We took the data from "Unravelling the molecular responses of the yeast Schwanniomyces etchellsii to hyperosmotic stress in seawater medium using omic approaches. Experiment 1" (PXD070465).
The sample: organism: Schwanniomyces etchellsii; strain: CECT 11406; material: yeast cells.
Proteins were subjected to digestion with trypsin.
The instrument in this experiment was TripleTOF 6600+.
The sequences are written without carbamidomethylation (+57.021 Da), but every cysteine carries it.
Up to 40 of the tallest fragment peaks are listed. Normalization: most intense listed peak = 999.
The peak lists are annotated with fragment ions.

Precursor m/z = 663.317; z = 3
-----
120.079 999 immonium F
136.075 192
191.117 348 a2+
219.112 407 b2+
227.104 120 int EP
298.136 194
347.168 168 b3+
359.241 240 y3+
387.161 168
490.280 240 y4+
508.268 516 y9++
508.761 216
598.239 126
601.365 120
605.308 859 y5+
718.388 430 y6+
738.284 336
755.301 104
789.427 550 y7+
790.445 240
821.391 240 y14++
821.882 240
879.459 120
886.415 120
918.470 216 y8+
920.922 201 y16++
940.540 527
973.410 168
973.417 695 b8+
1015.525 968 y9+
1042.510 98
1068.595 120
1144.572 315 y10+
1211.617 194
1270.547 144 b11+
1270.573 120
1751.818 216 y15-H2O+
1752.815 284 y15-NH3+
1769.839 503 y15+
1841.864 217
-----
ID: FAQCTHVEPEAIDMLAR (99%)
PTMs: only the fixed ones; Explained intensity: 71%; Cleavages seen: 11 of 16